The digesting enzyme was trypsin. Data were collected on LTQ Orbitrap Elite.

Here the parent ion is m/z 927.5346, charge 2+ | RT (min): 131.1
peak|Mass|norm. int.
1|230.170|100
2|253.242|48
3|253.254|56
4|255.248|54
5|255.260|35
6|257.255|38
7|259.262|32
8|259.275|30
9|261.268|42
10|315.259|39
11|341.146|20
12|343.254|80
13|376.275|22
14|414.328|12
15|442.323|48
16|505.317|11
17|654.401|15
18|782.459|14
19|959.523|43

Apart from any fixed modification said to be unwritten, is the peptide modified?
Yes, it has a TMT 6/10/11-plex tag on the N-terminus and a TMT 6/10/11-plex tag on K12.

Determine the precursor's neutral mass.
Computed: 1853.055 Da. Method: (m/z − 1.00728) × 2.

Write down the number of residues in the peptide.
12 residues.

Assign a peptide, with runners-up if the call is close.
[+229.1629]-LVPDQLPEEVEK[+229.1629] (99%)

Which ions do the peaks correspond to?
y1	376.275
y2	505.317
y6	959.523
b1	343.254
b2	442.323
b4	654.401
b5	782.459
a1	315.259
a2	414.328
internal-PDQ	341.146
tag ion	230.170

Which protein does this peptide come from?
Cytosolic nonspecific dipeptidase (MGAL_10B057153, A0A8B6GU63), residues 32 to 43.

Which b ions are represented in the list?
b1, b2, b4 and b5.

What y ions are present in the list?
y1, y2 and y6.